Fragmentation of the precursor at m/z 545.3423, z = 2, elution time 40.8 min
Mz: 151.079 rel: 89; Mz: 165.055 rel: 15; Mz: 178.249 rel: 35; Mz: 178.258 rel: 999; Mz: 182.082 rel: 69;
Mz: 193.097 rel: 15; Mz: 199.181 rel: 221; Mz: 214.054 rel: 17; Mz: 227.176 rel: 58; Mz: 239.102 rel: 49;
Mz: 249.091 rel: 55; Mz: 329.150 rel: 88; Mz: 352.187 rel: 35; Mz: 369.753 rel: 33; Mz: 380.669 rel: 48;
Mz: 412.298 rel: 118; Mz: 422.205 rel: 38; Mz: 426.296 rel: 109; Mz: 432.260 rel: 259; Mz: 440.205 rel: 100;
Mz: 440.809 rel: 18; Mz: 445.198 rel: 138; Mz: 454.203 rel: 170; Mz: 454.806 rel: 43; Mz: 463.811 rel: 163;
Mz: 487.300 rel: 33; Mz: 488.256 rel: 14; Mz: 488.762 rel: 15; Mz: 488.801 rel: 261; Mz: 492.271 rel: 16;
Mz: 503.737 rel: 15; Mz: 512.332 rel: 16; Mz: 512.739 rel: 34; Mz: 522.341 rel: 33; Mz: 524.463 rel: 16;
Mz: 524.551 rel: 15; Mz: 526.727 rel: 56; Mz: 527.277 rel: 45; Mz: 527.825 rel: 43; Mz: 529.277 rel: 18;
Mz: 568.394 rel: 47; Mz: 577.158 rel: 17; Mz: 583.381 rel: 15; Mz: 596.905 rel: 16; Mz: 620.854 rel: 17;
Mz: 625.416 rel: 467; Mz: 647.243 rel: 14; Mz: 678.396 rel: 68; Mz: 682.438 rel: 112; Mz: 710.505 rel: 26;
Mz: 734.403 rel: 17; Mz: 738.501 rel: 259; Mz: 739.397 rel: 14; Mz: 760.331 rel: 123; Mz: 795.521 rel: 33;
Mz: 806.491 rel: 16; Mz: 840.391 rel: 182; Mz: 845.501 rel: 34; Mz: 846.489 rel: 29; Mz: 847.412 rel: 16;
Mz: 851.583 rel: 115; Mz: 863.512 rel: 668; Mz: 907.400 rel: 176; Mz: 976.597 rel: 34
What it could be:
- IIGKRGIIGY [99%]
Mods: none
Observed mass: 1088.670 Da
Explained peaks: 863.512 (y(8)) | 625.416 (b(6)) | 488.801 (y(9) 2+) | 738.501 (b(7)) | 432.260 (y(8) 2+) | 199.181 (a(2)) | 851.583 (b(8)) | 426.296 (b(8) 2+) | 182.082 (y(1)) | 678.396 (y(6)) | 227.176 (b(2)) | 239.102 (y(2)) | 568.394 (b(5)) | 454.806 (b(9) 2+) | 352.187 (y(3)) | 976.597 (y(9)) | 369.753 (b(7) 2+) | 846.489 (y(8)-NH3) | 710.505 (a(7)) | 806.491 (y(7))
Probable co-eluting peptide: TM(+15.99)SSSHLFY [z=2] - 249.091 (b(2)) | 329.150 (y(2)) | 647.243 (b(6)) | 760.331 (b(7)) | 840.391 (y(7)) | 907.400 (b(8))

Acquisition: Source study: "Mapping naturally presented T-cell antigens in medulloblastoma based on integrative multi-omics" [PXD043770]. Sample source (organism): Homo sapiens. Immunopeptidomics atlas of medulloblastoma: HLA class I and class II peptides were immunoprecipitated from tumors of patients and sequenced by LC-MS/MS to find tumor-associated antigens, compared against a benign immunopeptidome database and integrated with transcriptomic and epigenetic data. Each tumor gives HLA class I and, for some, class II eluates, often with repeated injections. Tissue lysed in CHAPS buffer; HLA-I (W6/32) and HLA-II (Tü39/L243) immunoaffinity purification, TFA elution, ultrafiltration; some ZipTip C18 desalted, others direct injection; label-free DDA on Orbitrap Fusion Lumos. Conditions of this sample: material: brain tumor tissue; clinical group: medulloblastoma; extract: HLA class I immunoprecipitation (W6/32). The analysis was done without digesting the sample with a protease. Instrument used: Orbitrap Fusion Lumos. Fragmentation used: CID.